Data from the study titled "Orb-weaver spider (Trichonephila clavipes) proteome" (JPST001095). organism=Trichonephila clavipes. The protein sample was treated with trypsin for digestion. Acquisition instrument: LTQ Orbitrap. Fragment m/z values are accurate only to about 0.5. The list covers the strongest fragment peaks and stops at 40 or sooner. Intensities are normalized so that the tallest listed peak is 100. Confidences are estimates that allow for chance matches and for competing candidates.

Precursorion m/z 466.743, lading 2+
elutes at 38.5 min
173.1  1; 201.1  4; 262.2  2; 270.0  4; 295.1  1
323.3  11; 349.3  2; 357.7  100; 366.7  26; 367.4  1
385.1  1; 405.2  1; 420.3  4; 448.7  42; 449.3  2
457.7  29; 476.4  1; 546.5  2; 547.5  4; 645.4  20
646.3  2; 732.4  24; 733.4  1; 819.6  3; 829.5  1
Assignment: LSSPQASSR (prob. 0.99)
Mods: none
Monoisotopic mass: 931.4723 Da
Backbone bonds with an ion: 6 of 8
Neutral mass: 931.471 Da
Stretches of unproven order: P4-Q5, S8-R9
Peaks accounted for:
173.1  1 <a2>; 201.1  4 <b2>; 262.2  2 <y2>; 270.0  4 <b3-H2O>; 295.1  1 <n/a>
323.3  11 <y6(2+)>; 349.3  2 <y3>; 357.7  100 <y7-H2O(2+)>; 366.7  26 <y7(2+)>; 367.4  1 <n/a>
385.1  1 <n/a>; 405.2  1 <n/a>; 420.3  4 <y4>; 448.7  42 <n/a>; 449.3  2 <n/a>
457.7  29 <p-H2O(2+)>; 476.4  1 <n/a>; 546.5  2 <n/a>; 547.5  4 <n/a>; 645.4  20 <y6>
646.3  2 <y6 13C>; 732.4  24 <y7>; 733.4  1 <y7 13C>; 819.6  3 <y8>; 829.5  1 <n/a>